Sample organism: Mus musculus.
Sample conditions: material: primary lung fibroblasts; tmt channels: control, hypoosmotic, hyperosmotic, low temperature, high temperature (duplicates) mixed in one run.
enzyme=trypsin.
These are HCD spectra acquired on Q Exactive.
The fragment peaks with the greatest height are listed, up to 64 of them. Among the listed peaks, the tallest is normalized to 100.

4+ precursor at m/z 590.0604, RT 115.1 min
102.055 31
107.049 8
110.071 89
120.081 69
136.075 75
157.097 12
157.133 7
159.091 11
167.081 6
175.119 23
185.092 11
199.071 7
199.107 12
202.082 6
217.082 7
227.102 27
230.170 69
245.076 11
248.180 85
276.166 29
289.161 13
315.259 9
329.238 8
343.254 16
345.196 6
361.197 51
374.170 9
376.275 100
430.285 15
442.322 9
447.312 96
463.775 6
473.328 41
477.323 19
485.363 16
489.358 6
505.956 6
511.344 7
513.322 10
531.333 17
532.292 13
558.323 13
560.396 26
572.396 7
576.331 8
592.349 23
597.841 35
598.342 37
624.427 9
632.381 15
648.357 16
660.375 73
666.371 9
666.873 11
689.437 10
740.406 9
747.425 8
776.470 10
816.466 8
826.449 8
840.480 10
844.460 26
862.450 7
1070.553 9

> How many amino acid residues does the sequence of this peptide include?
17 residues long.

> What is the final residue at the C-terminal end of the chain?
Residue: lysine (K).

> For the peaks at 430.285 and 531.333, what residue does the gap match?
The gap amounts to 101.048; the matching residue is threonine (T) at residue mass 101.048.

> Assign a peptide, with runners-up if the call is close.
[TMT6plex]-LSTEPSPEFSNYSEIAK[TMT6plex]
Probability: 99%
Also possible: n/a

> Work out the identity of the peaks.
102.055 [imm(E)], 120.081 [imm(F)], 136.075 [imm(Y)], 230.170 [cleaved tag], 315.259 [a1], 343.254 [b1], 374.170 [int. PEF], 376.275 [y1], 430.285 [b2], 447.312 [y2], 513.322 [b3-H2O], 531.333 [b3], 560.396 [y3], 632.381 [a4], 660.375 [b4], 689.437 [y4], 776.470 [y5], 816.466 [a6], 826.449 [b6-H2O], 844.460 [b6], 1070.553 [b8]

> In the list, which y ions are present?
y1, y2, y3, y4 and y5.

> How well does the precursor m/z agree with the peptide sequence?
Referenced to the computed m/z of 590.0624, the error is -3.4 ppm.

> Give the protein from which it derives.
Reticulon-4 (Rtn4, Q99P72), residues 685 to 701.

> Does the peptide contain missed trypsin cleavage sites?
Missed sites: 0.